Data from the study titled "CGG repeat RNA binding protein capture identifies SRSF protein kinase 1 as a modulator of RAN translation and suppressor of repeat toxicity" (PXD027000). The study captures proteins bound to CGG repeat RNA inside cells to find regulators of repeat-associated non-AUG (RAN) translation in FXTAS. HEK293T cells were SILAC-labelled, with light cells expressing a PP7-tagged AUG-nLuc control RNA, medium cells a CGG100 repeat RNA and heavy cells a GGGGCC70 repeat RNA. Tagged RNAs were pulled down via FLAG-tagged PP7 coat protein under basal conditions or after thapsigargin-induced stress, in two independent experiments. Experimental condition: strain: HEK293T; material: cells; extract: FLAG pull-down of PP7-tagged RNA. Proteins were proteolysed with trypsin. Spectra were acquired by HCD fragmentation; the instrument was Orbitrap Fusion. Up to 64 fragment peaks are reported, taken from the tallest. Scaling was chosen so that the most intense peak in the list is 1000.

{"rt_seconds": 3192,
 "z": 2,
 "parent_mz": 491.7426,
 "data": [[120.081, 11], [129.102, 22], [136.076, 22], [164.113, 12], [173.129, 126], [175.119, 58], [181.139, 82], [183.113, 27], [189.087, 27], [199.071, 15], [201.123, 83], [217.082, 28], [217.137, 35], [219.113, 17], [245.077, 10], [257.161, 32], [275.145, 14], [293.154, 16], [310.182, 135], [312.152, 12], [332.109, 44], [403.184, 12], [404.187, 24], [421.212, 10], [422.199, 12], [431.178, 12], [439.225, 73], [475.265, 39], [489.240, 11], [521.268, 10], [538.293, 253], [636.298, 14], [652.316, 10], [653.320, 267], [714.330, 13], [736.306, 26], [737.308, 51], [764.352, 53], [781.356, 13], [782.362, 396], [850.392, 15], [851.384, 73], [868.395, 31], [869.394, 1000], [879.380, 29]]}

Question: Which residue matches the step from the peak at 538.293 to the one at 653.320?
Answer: A gap of 115.027 fits aspartate (D), residue mass 115.027.

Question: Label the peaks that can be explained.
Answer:
y1	181.139
y2	310.182
y3	439.225
y4	538.293
y5	653.320
y6	782.362
y7	869.394
b2	201.123
y1-NH3	164.113
y2-NH3	293.154
y3-H2O	421.212
y3-NH3	422.199
y4-NH3	521.268
y5-NH3	636.298
y6-H2O	764.352
y7-H2O	851.384
b2-H2O	183.113
b3-H2O	312.152
a2	173.129
internal SE-CO	189.087
internal SE-H2O	199.071
internal SE	217.082
internal ED	245.077
internal SED	332.109
internal SEDV	431.178

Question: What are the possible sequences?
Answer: ISEDVEER(+6.02) - 0.99

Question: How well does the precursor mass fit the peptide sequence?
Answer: Compared with the calculated m/z (491.7428), the error amounts to -0.4 ppm.

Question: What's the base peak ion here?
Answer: At m/z 869.394: y7, corresponding to the last 7 residues (SEDVEER), charge 1+.

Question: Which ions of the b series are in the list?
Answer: b2.